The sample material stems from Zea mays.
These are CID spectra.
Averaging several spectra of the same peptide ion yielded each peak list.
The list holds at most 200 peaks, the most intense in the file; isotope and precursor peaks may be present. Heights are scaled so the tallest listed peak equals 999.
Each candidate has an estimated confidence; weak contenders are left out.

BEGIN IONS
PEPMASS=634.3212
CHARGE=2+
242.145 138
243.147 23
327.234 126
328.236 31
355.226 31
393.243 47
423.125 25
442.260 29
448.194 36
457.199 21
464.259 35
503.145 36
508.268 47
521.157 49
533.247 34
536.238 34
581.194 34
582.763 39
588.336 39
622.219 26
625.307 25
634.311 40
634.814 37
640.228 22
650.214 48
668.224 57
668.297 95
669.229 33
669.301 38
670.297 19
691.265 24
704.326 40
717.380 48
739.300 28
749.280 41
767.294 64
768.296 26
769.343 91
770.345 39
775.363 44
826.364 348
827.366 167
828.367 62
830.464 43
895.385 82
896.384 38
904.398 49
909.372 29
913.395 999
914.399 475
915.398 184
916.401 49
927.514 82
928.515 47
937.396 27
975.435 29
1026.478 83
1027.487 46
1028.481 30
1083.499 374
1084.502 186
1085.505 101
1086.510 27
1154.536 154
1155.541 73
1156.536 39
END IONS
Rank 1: LAGISGTC(cam)DFVK
Estimated confidence: confident, 99%
Formula: C55H90N14O18S
Calculated mass: 1266.6278 Da
Intensity explained: 81%
Bonds covered: 9 of 11
Order taken from the database: F10-K12
Interpreted peaks: 393.24 = y3 | 508.27 = y4 | 668.30 = y5 | 769.34 = y6 | 826.36 = y7 | 913.40 = y8 | 457.20 = y8^2 | 1026.48 = y9 | 1083.50 = y10 | 1154.54 = y11 | 242.15 = b3 | 355.23 = b4 | 442.26 = b5 | 895.39 = y8-H2O | 448.19 = y8-H2O^2 | 533.25 = y10-H2O^2 | 327.23 = a4 | 625.31 = prec-H2O^2 | 634.31 = prec^2 | 423.13 = internal-C(cam)DF | 243.15 = b3+i | 328.24 = a4+i | 634.81 = prec^2+i | 669.30 = y5+i | 670.30 = y5+2i | 770.35 = y6+i | 827.37 = y7+i | 828.37 = y7+2i | 896.38 = y8-H2O+i | 914.40 = y8+i | 915.40 = y8+2i | 916.40 = y8+3i | 1027.49 = y9+i | 1028.48 = y9+2i | 1084.50 = y10+i | 1085.51 = y10+2i | 1086.51 = y10+3i | 1155.54 = y11+i | 1156.54 = y11+2i